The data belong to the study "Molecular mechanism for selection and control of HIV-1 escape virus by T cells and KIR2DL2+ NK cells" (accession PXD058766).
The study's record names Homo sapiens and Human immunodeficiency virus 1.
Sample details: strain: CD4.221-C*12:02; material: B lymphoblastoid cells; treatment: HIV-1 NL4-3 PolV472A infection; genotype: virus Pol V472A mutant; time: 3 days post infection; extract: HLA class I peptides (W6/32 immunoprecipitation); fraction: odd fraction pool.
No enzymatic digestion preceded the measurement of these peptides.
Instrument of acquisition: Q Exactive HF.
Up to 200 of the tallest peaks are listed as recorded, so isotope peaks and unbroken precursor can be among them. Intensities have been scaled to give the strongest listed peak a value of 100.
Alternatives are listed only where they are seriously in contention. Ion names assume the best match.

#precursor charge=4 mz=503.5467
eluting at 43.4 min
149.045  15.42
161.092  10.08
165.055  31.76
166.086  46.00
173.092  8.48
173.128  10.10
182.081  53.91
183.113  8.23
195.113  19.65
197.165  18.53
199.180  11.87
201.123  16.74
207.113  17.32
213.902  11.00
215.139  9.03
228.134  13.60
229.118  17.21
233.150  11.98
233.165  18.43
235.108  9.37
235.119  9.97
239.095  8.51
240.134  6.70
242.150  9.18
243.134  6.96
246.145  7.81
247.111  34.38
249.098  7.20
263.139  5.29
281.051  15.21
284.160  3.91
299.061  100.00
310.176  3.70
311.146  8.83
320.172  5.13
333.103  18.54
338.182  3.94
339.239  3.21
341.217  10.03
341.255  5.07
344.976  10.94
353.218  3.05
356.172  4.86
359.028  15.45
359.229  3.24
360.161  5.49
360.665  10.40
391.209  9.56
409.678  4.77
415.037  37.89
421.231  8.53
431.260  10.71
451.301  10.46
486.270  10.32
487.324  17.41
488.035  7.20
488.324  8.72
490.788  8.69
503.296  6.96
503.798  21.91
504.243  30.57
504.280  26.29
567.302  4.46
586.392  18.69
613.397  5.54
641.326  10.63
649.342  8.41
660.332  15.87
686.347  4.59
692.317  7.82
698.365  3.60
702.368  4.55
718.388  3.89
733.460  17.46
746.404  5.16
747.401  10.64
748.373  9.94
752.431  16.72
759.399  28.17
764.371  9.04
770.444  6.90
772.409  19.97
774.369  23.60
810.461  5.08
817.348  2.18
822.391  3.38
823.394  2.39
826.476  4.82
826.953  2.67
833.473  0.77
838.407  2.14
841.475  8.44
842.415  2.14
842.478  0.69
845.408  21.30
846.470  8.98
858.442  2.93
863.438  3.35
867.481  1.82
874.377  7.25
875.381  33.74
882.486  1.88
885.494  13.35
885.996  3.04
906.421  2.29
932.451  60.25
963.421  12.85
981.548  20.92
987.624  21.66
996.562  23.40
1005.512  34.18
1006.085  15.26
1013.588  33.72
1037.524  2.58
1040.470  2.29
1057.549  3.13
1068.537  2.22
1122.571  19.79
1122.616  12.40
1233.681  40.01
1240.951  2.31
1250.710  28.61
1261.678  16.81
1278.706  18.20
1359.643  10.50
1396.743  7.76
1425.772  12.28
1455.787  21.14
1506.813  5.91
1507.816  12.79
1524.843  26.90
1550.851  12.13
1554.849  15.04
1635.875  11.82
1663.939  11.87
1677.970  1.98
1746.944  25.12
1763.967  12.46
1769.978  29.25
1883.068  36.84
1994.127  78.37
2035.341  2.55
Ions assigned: 246.145 y2 +QV, 359.229 y3 +I, 487.324 y4 +K, 586.392 y5 +V, 733.460 y6 +F, 1455.787 y11, 1554.849 y12 +V, 1769.978 y14 +SK, 885.494 y14^2, 1883.068 y15 +L, 1013.588 b8, 1278.706 b10 +QH, 1425.772 b11 +F, 1524.843 b12 +V, 228.134 y2-H2O, 229.118 y2-NH3, 341.217 y3-H2O, 981.548 y8-NH3, 996.562 b8-NH3, 1261.678 b10-NH3, 1507.816 b12-NH3, 1250.710 a10, 1006.085 precursor^2, 341.255 int(VKI), 488.324 int(FVKI), 885.996 y14^2 iso1
Best candidate: KLSKVWRDQHFVKIQV (0.99)
Theoretical neutral mass: 2010.1527 Da | Intensity explained: 23% | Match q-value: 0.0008 | Protein's organism: Homo sapiens | Measured neutral mass: 2010.158 Da | Residues whose order the peaks leave open: S3-K4, W6-D8, Q9-H10, Q15-V16